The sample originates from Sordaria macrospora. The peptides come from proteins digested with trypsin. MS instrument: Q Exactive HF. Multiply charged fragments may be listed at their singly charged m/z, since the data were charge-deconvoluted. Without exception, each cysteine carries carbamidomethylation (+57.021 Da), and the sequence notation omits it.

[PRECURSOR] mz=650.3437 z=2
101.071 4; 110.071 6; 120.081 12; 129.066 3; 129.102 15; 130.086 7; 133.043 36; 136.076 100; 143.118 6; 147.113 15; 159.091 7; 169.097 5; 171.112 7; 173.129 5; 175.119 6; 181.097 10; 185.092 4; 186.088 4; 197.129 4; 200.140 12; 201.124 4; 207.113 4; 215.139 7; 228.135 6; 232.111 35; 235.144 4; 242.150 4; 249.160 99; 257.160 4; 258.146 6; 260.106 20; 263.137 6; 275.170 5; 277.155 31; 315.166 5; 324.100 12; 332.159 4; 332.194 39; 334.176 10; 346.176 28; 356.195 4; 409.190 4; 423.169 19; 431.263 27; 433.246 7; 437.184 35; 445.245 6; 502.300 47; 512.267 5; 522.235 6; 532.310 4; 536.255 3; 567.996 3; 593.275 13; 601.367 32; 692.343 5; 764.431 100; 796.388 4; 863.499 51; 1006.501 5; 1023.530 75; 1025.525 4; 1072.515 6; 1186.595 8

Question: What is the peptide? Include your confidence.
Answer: LYCVYVAVGQK [firm]

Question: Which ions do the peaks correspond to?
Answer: 101.071: imm Q; 129.102: y1-H2O; 130.086: y1-NH3; 133.043: imm C(cam); 136.076: imm Y; 143.118: VA-CO internal; 147.113: y1; 171.112: VA internal; 186.088: GQ internal; 228.135: AVG internal; 232.111: CV-CO internal; 235.144: VY-CO internal; 249.160: a2; 257.160: y2-H2O; 258.146: y2-NH3; 260.106: CV internal; 263.137: VY internal; 275.170: y2; 277.155: b2; 315.166: y3-NH3; 324.100: YC internal; 332.194: y3; 334.176: YVA internal; 356.195: AVGQ internal; 409.190: a3; 423.169: YCV internal; 431.263: y4; 433.246: VYVA internal; 437.184: b3; 502.300: y5; 512.267: y9 2+; 522.235: CVYV internal; 536.255: b4; 601.367: y6; 764.431: y7; 863.499: y8; 1006.501: y9-NH3; 1023.530: y9; 1025.525: b9; 1186.595: y10

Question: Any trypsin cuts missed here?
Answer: It has none.

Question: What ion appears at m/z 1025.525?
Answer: m/z 1025.525 represents b9, namely the first 9 residues (LYCVYVAVG), charge 1+.

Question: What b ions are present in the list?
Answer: b2, b3, b4 and b9.